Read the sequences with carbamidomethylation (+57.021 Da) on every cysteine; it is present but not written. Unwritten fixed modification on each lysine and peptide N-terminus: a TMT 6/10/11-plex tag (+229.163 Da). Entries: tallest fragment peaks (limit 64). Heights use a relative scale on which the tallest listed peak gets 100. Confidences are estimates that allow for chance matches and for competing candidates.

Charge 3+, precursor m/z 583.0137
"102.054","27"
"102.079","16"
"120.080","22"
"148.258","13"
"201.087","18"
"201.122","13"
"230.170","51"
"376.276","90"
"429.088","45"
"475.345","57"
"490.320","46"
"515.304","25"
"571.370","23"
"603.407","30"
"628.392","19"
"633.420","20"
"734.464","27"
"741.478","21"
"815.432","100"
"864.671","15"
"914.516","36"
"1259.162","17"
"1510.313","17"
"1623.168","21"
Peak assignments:
* 376.276 = y1+ +K
* 475.345 = y2+ +V
* 633.420 = y4+ +SA
* 734.464 = y5+ +T
* 571.370 = b3+ +DIL
* 815.432 = b5+ +ED
* 914.516 = b6+ +V
* 515.304 = y8-H2O++
* 201.122 = int. VT
* 102.054 = imm E
* 230.170 = whole tag
Potential peptides: {"DILEDVVTSAVK": "99%"}
Modified residues: only the fixed ones; Elemental formula: C72[13C]8H137N15[15N]2O25; Calculated mass: 1746.0181 Da; Precursor error: +0.7 ppm; Bond coverage: 7 of 11; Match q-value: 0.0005; Organism: Rattus norvegicus; Observed mass: 1746.019 Da

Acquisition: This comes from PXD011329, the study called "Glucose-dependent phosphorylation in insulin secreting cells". Origin (species): Rattus norvegicus. Recorded for this sample: strain: INS-1E; material: cell lysate; medium: Krebs-Ringer bicarbonate HEPES buffer; multiplexed conditions: high glucose 16.7 mM and low glucose 2.5 mM at 5, 30 and 60 min. Digestion was done with trypsin. MS instrument: LTQ Orbitrap Elite.